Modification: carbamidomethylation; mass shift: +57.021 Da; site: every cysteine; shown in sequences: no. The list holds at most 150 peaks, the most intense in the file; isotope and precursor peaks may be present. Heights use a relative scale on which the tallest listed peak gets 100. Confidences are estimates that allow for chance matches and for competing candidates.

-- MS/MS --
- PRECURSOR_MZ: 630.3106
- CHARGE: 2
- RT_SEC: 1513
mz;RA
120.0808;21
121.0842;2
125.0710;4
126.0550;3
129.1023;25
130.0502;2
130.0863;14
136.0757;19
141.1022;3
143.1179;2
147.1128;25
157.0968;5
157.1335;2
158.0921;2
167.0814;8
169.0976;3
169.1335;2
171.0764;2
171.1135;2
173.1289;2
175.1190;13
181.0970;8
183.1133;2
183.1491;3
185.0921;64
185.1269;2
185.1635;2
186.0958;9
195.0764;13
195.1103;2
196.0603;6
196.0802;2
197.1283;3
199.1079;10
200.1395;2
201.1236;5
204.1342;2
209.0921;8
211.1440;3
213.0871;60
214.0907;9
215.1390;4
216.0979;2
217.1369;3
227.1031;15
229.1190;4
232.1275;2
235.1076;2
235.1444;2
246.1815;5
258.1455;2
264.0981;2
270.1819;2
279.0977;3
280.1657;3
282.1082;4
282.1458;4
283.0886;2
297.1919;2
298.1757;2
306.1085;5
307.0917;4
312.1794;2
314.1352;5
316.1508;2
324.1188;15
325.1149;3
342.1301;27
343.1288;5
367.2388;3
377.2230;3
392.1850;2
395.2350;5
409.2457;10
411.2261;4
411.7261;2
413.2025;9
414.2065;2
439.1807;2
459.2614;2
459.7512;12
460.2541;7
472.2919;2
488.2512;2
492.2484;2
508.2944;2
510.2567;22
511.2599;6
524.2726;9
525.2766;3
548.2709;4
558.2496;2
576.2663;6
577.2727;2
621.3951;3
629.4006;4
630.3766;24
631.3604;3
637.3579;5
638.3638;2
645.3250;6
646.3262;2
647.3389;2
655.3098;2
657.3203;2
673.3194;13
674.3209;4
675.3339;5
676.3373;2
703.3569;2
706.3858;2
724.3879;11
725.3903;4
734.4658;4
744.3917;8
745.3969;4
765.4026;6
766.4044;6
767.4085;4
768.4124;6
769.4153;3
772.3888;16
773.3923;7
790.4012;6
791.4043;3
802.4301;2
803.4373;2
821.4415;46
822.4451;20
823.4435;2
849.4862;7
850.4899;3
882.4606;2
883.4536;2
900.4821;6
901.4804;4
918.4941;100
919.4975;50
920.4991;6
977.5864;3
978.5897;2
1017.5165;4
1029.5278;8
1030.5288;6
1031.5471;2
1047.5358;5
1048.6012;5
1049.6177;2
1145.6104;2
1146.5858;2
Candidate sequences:
  DPEPPSIDYVK: confident
Theoretical neutral mass: 1258.6081 Da; Error: -1.2 ppm; Intensity explained: 69%; Backbone bonds with an ion: 9 of 10; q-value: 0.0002; Residues whose order the peaks leave open: D1-P2
Peak annotations: 129.1023 = y1-H2O, 130.0863 = y1-NH3, 136.0757 = Y immonium, 147.1128 = y1, 173.1289 = SI-CO internal, 183.1133 = SI-H2O internal, 185.0921 = a2, 186.0958 = a2 isotope, 195.0764 = b2-H2O, 196.0802 = b2-H2O isotope, 199.1079 = PE-CO internal, 201.1236 = SI internal, 209.0921 = PE-H2O internal, 213.0871 = b2, 214.0907 = b2 isotope, 227.1031 = PE internal, 229.1190 = ID internal, 246.1815 = y2, 279.0977 = DY internal, 280.1657 = PSI-H2O internal, 282.1458 = PPS internal, 298.1757 = PSI internal, 314.1352 = a3, 316.1508 = SID internal, 324.1188 = b3-H2O, 342.1301 = b3, 392.1850 = IDY internal, 409.2457 = y3, 411.2261 = y7^2+, 411.7261 = y7^2+ isotope, 413.2025 = PSID internal, 414.2065 = PSID internal isotope, 439.1807 = b4, 459.7512 = y8^2+, 460.2541 = y8^2+ isotope, 510.2567 = PPSID internal, 511.2599 = PPSID internal isotope, 524.2726 = y4, 525.2766 = y4 isotope, 576.2663 = PSIDY internal, 577.2727 = PSIDY internal isotope, 637.3579 = y5, 638.3638 = y5 isotope, 673.3194 = PPSIDY internal, 674.3209 = PPSIDY internal isotope, 675.3339 = PSIDYV internal, 676.3373 = PSIDYV internal isotope, 724.3879 = y6, 725.3903 = y6 isotope, 803.4373 = y7-H2O, 821.4415 = y7, 822.4451 = y7 isotope, 823.4435 = y7 2nd isotope, 900.4821 = y8-H2O, 901.4804 = y8-H2O isotope, 918.4941 = y8, 919.4975 = y8 isotope, 920.4991 = y8 2nd isotope, 1029.5278 = y9-H2O, 1030.5288 = y9-H2O isotope, 1047.5358 = y9

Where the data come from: Peptides were produced with trypsin as the protease. Instrument: Q Exactive HF; fragmentation: HCD.